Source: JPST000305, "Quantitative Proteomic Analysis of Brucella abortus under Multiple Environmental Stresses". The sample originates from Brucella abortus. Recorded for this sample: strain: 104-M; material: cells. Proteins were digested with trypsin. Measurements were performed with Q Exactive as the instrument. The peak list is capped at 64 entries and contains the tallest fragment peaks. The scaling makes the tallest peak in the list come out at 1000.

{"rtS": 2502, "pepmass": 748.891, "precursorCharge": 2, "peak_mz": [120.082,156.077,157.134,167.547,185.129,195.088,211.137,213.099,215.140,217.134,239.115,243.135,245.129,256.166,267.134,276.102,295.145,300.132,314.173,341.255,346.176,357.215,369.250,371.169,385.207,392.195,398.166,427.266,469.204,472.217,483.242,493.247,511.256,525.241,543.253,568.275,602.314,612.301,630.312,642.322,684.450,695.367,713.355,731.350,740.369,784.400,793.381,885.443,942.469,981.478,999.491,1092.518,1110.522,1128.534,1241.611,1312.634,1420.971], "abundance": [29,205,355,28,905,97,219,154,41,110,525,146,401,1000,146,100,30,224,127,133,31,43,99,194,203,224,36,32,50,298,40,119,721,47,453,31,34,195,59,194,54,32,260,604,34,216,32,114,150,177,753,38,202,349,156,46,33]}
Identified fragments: y1 156.077; y2 213.099; y3 300.132; y4 371.169; y5 472.217; y6 543.253; y7 642.322; y8 713.355; y9 784.400; y10 885.443; y11 942.469; y12 999.491; y13 1128.534; y14 1241.611; b2 185.129; b3 256.166; b4 369.250; y2-H2O 195.088; y6-H2O 525.241; y12-H2O 981.478; y13-H2O 1110.522; y14-H2O^2+ 612.301; b8-H2O 695.367; a2 157.134; a4 341.255; prec-NH3^2+ 740.369; int(LE-CO) 215.140; int(LE) 243.135; int(ALE) 314.173; int(AALE) 385.207
Best candidate: IAALEGGTAAVATASGH (99%)
Mods: none | Formula: C63H105N19O23 | Monoisotopic mass: 1495.7631 Da | Bonds covered: 15 of 16 | Protein match: O-succinylhomoserine sulfhydrylase (BruAb1_0807, Q57DV9) | Location: 72-88 | Species: Brucella abortus | Residues whose order the peaks leave open: I1-A2